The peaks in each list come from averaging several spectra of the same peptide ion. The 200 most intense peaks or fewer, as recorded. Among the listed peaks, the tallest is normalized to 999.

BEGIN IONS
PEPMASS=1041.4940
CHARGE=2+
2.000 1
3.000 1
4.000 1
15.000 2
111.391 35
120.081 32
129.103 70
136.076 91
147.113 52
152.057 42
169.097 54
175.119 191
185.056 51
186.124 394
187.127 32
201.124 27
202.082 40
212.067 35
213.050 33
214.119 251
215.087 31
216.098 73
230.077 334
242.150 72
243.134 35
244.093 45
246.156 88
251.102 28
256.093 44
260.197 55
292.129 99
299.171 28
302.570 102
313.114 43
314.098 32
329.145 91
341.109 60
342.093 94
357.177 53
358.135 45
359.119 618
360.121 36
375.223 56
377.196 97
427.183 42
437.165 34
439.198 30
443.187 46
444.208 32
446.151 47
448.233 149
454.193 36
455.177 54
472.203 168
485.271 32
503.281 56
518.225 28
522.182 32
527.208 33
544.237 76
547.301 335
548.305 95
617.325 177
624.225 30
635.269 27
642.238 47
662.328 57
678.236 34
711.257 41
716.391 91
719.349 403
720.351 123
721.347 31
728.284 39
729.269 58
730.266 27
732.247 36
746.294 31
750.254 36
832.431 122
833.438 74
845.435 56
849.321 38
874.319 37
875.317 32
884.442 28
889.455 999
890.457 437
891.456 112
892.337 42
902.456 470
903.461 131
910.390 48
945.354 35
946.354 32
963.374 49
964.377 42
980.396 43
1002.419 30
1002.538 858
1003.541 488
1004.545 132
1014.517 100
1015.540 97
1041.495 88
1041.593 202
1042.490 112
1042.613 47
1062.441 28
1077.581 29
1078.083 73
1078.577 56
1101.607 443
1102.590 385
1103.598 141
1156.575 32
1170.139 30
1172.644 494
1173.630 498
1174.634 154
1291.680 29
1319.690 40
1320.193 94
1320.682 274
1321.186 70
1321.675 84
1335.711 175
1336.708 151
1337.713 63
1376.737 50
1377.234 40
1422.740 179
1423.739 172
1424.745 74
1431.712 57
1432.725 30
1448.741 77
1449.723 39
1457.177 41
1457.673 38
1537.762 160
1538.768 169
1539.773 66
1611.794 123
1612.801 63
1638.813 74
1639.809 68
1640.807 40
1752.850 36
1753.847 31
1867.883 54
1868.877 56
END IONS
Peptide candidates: {"NVDN[Deamidated]TDSYAVLGLGDVAMAR": "strong"}
Modified residues: deamidation on N4 | Molecular formula: C87H140N24O33S | Theoretical neutral mass: 2080.9735 Da | Matched intensity: 56% | Bond coverage: 18 of 19 | Organism: Escherichia coli | Residues the ladder does not order: N1-V2
Annotated peaks: 136.076 [imm. Y]; 175.119 [y1]; 186.124 [a2]; 187.127 [a2 isotope]; 214.119 [b2]; 246.156 [y2]; 251.102 [SY internal]; 329.145 [b3]; 377.196 [y3]; 437.165 [DSYA internal]; 448.233 [y4]; 527.208 [b5-18]; 547.301 [y5]; 548.305 [y5 isotope]; 642.238 [b6-18]; 662.328 [y6]; 719.349 [y7]; 720.351 [y7 isotope]; 721.347 [y7 2nd isotope]; 729.269 [b7-18]; 730.266 [b7-18 isotope]; 832.431 [y8]; 833.438 [y8 isotope]; 889.455 [y9]; 890.457 [y9 isotope]; 891.456 [y9 2nd isotope]; 892.337 [b8-18]; 963.374 [b9-18]; 964.377 [b9-18 isotope]; 1002.538 [y10]; 1003.541 [y10 isotope]; 1004.545 [y10 2nd isotope]; 1041.495 [precursor(2+)]; 1062.441 [b10-18]; 1101.607 [y11]; 1172.644 [y12]; 1173.630 [y12 isotope]; 1174.634 [y12 2nd isotope]; 1335.711 [y13]; 1336.708 [y13 isotope]; 1337.713 [y13 2nd isotope]; 1422.740 [y14]; 1423.739 [y14 isotope]; 1424.745 [y14 2nd isotope]; 1537.762 [y15]; 1538.768 [y15 isotope]; 1539.773 [y15 2nd isotope]; 1638.813 [y16]; 1639.809 [y16 isotope]; 1640.807 [y16 2nd isotope]

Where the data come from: The biological source of the sample is Escherichia coli. Note that fragmentation was by HCD.